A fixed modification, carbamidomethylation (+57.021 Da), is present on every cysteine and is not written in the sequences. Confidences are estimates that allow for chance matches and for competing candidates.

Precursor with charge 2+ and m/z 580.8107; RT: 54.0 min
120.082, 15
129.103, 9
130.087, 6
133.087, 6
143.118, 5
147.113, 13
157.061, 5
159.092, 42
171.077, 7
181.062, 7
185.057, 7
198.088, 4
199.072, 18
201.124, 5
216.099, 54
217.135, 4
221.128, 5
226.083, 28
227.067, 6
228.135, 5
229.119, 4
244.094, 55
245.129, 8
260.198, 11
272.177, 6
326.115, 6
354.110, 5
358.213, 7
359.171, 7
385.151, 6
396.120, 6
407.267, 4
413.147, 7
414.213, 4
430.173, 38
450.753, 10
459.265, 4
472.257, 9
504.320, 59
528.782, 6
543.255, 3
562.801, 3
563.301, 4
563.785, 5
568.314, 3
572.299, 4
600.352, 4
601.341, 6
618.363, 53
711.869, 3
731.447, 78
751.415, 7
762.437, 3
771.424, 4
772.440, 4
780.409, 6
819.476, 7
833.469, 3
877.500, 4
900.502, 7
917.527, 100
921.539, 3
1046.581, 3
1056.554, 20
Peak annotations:
m/z 147.11: y1 +K
m/z 260.20: y2 +L
m/z 407.27: y3 +F
m/z 504.32: y4 +P
m/z 618.36: y5 +N
m/z 731.45: y6 +I
m/z 917.53: y7 +W
m/z 459.27: y7^2+
m/z 244.09: b2 +NE
m/z 430.17: b3 +W
m/z 543.26: b4 +I
m/z 129.10: y1-H2O
m/z 130.09: y1-NH3
m/z 601.34: y5-NH3
m/z 900.50: y7-NH3
m/z 450.75: y7-NH3^2+
m/z 226.08: b2-H2O
m/z 227.07: b2-NH3
m/z 413.15: b3-NH3
m/z 216.10: a2
m/z 572.30: precursor-NH3^2+
m/z 217.14: internal PF-CO
m/z 228.14: internal IN
m/z 245.13: internal PF
m/z 358.21: internal PFL
m/z 359.17: internal NPF
m/z 414.21: internal WIN
m/z 472.26: internal INPF
m/z 120.08: imm. F
m/z 159.09: imm. W
Top candidate: NEWINPFLK
Confidence: very high
Could also be: none in contention
Modifications: none | Formula: C56H81N13O14 | Monoisotopic mass: 1159.6026 Da | Source protein: Ribitol-5-phosphate xylosyltransferase 1 (RXYLT1, Q9Y2B1)

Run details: Sample organism: Homo sapiens. Which fragmentation method? HCD.